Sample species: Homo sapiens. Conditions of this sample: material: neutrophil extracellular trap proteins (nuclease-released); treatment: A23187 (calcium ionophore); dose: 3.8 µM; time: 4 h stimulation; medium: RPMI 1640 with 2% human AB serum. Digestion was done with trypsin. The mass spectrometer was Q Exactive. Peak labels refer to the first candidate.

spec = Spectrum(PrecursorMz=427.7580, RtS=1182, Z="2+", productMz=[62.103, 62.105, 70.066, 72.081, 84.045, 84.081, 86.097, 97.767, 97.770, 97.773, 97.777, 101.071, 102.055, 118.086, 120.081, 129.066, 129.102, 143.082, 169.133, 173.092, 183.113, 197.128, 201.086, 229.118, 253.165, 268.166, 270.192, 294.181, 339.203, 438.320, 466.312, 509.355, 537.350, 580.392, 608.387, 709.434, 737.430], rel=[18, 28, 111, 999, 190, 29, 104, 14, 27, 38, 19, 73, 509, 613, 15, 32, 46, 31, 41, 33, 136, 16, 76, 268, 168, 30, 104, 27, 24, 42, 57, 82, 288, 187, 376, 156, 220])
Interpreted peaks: 118.086 = y1, 270.192 = b2, 466.312 = b4, 537.350 = b5, 608.387 = b6, 737.430 = b7, 229.118 = y2-H2O, 253.165 = b2-NH3, 438.320 = a4, 509.355 = a5, 580.392 = a6, 709.434 = a7, 143.082 = int. AA, 169.133 = int. PV-CO, 173.092 = int. AE-CO, 197.128 = int. PV, 201.086 = int. AE, 268.166 = int. PVA, 339.203 = int. PVAA, 70.066 = immonium P, 72.081 = immonium V, 84.045 = immonium E-H2O, 86.097 = immonium L/I, 102.055 = immonium E
Ranked matches:
1. LRPVAAEV (prob. 0.98)
Formula: C38H67N11O11
Explained intensity: 90%
Backbone bonds with an ion: 5 of 7
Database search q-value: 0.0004
Measured neutral mass: 853.501 Da
Specificity: one end was not made by the enzyme
Order not shown by the fragments: L1-R2, P3-V4